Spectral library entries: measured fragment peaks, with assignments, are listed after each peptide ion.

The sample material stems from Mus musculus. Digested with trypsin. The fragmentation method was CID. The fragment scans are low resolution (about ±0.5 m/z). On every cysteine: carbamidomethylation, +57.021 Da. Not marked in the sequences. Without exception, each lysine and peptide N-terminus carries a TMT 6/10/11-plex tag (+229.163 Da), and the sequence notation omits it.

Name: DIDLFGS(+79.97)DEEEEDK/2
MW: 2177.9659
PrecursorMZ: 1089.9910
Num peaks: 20
376.22 2 y(1)
573.26 4 b(3)
686.41 1
749.20 1 y(4)
833.29 2 b(5)
878.27 1 y(5)
959.37 2 b(7)-H3PO4
1007.35 2 y(6)
1031.92 6
1041.02 100 parent-H3PO4++
1049.98 1
1054.97 4
1063.32 1
1071.89 1
1074.02 1
1122.46 2
1508.60 2 y(11)-H3PO4
1606.55 2 y(11)
1705.58 2 b(13)-H3PO4
1803.56 2 b(13)
Posterior probability: 0.99

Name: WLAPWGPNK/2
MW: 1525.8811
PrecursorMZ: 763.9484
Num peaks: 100
230.16 7
376.19 16 y(1)
416.12 22 b(1)
417.16 11
449.07 7
463.27 21
464.32 14
505.08 6
529.19 38 b(2)
530.16 18
535.97 7
550.16 13
551.10 7
587.21 12 y(3)
588.35 11
595.23 11
596.16 33
600.19 79 b(3)
601.22 67
602.35 7
607.71 14
608.54 8
616.10 19
621.57 9
622.39 15
644.10 25 y(4)
645.31 22
649.13 6
650.15 5
651.09 15
652.18 7
653.87 80
655.04 7
659.90 100
691.99 6
693.12 23
693.94 8
703.35 16
712.10 6
726.52 5
727.81 6
728.87 7
729.74 7
730.79 8
732.19 8
736.22 58
738.17 43
743.23 13
748.19 6
749.28 12
753.48 42
755.57 42
756.75 20
777.10 6
777.94 6
779.23 14
783.41 8
787.78 8
792.40 8
808.56 6
809.74 12
810.88 17
813.14 23
816.45 33
817.71 49
828.67 6
830.26 22 y(5)
831.35 8 y(5) 13C
834.90 44
839.32 11
852.21 9
856.66 21
865.40 13 b(5)-H2O
883.18 5
884.26 12
902.97 9
903.95 13
910.41 6 y(6)-NH3
911.38 22
912.41 23
919.92 6
920.79 16
927.23 72 y(6)
928.29 99
929.27 9
941.13 9
975.06 7
975.72 13
988.05 6
988.94 10
989.86 13
998.16 13
999.42 37
1013.44 33
1024.26 6
1111.38 7 y(8)
1112.43 24
1298.36 7
1370.49 10
1373.45 7
Posterior probability: 0.98

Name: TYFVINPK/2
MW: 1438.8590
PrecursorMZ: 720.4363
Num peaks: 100
230.23 8
303.28 3 a(1)
318.25 5
331.20 13 b(1)
376.31 23 y(1)
377.28 4 y(1) 13C
466.18 6 a(2)
473.28 99 y(2)
474.68 7
476.26 5 b(2)-H2O
494.33 18 b(2)
504.40 9
537.95 4
548.22 5
569.27 7 y(3)-H2O
570.28 4
581.70 4
585.52 3
587.34 41 y(3)
605.25 4
613.31 8 a(3)
626.60 6
638.48 6
641.39 39 b(3)
643.06 5
644.85 3
651.40 5
652.31 4
661.52 4
666.41 4
667.92 4
668.91 5
671.24 4
671.98 5
676.32 4
677.34 8
678.32 34
684.14 8
684.75 3
685.52 14
687.28 10
688.33 10
689.58 28
690.69 9
694.04 61
695.85 39
698.27 26
699.31 49
700.34 56 y(4)
701.37 9 y(4) 13C
702.15 7
703.04 25
705.22 4
706.03 7
707.78 20
708.74 15
709.92 4
710.74 5
711.70 100 parent-H2O++
713.32 3
714.36 6
740.52 60 b(4)
743.19 6
748.61 5
756.93 18
772.11 4
780.38 3
785.14 5
799.54 36 y(5)
806.95 3
810.08 4
817.85 7
818.91 4
848.71 4
853.35 47 b(5)
854.43 8 b(5) 13C
860.74 3
871.62 6
872.40 3
891.79 4
907.58 4
913.43 3
921.42 27
922.17 7
939.57 4
946.44 28 y(6)
947.41 4 y(6) 13C
957.09 24
965.44 8
966.33 3
967.46 76 b(6)
1060.94 5
1061.77 9
1109.62 20 y(7)
1210.59 8
1281.64 5
1282.66 15
1283.61 6
1284.58 12
1285.81 14
Posterior probability: 0.99

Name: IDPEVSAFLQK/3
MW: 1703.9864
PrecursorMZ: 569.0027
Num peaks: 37
252.65 2
309.20 4 y(3)++
374.13 2
375.17 2
376.19 32 y(1)
377.21 3 y(1) 13C
382.75 9 y(4)++
389.10 1
392.01 1
418.10 2
426.58 4 b(6)-H2O++
435.65 2
462.06 22 y(6)++ or b(7)-H2O++
462.81 3
471.19 16 b(7)++
487.28 3
503.14 1
504.18 50 y(2)
505.26 6 y(2) 13C
544.73 72 b(8)++
547.10 1
562.92 14 parent-H2O+++
600.13 2
601.23 100 b(9)++
602.43 2
617.19 12 y(3)
618.24 2 y(3) 13C
665.34 6 b(10)++
747.35 2 y(4)-NH3
764.18 7 y(4)
765.16 1 y(4) 13C
783.20 3 b(5)
870.20 1
941.23 9 b(7)
942.29 2 b(7) 13C
1088.35 4 b(8)
1089.31 2 b(8) 13C
Posterior probability: 0.99

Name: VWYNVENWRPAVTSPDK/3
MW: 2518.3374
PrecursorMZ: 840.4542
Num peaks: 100
301.22 4 a(1)
329.31 10 b(1)
376.20 33 y(1)
377.13 8 y(1) 13C
515.11 6
588.35 7 y(3)
600.44 5 y(9)++
674.34 5
675.22 8 y(4)
676.15 6
677.33 5
678.24 5
683.80 27
684.65 5
692.06 5
693.27 8
694.04 5
698.12 6
725.13 7
739.09 48 b(9)++
740.89 4
750.10 6
750.90 25 y(11)++
758.72 4
762.46 5
770.24 6
773.96 6
776.10 9
786.69 4
788.25 6
791.75 13
797.25 4
798.34 7
801.76 5
805.52 16
807.09 5
807.82 6
808.70 26
809.46 9
810.30 5
812.67 5
813.83 18
814.76 33 y(12)++
818.67 4
819.64 11
820.71 16
823.03 17 b(11)++
824.69 7
825.60 15
829.03 9
830.63 6
831.29 12
831.91 6
834.71 31 parent-H2O+++
858.35 7
864.31 6
865.13 8
866.06 8
866.72 5
873.80 6
891.43 5 b(5)
903.89 4
907.14 8
907.97 4
913.43 6
914.85 6
921.76 16 y(14)++
923.12 21 b(13)++
930.15 4
946.19 10
947.12 4
966.18 7
967.00 5
977.24 5
989.68 5
990.46 5
1000.75 4
1003.06 19 y(15)++
1003.87 9
1020.17 6
1020.84 9
1021.85 4
1043.35 19
1044.44 17
1063.71 4
1064.49 4
1072.20 22
1073.12 100
1081.51 7
1095.77 19
1096.59 63
1118.46 5
1124.82 4
1134.34 5
1145.68 11
1146.53 8
1172.93 9
1181.88 69
1183.11 32
1183.91 8
Posterior probability: 0.99

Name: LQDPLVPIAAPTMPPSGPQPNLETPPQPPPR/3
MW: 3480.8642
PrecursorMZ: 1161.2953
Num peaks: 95
353.41 1
394.88 1
466.30 6 y(4)
467.24 3 y(4) 13C
533.35 2
564.22 2
586.31 1
588.93 3
624.09 2
624.88 5
672.87 2
714.13 2
714.83 4
715.58 2
723.96 2
780.35 18
784.69 3
788.38 19 y(7)
789.59 9
796.29 1
797.38 2
813.01 2 y(15)++
889.38 4 y(8)
890.49 2 y(8) 13C
891.25 2
895.51 22 b(6)
896.51 13 b(6) 13C
897.46 3
944.50 2 y(18)-H2O++
945.55 3
953.95 100 y(18)++
955.27 2
1017.36 2
1018.23 1
1019.61 7
1021.66 2
1100.39 2
1101.70 2
1105.49 2
1106.55 3
1109.12 1
1109.94 2
1117.91 5 y(21)++
1118.95 31 b(20)++
1120.39 3
1126.50 1
1135.44 1
1141.16 1
1153.49 1
1176.64 3 b(9)
1177.57 4
1178.68 2
1246.59 2
1247.67 16 b(10)
1248.69 15 b(10) 13C
1249.85 5
1285.87 1
1294.55 4
1295.32 6
1301.33 2
1339.51 1
1342.69 4 y(12)
1343.63 4
1344.83 2
1347.76 2 b(24)++
1348.45 1
1440.72 2
1441.69 3
1442.76 2
1445.69 1
1447.00 3
1447.75 2
1448.54 2
1449.35 2
1500.60 2
1509.57 1
1567.73 2
1568.77 3
1569.69 1
1570.38 1
1575.93 1
1576.80 24 b(13)
1577.81 32
1578.82 16
1579.78 3
1580.75 1
1770.69 1
1799.66 1
1800.86 2
1808.93 1
1905.79 8 y(18)
1906.83 17
1907.84 9
1908.77 2
1915.85 1
Posterior probability: 0.99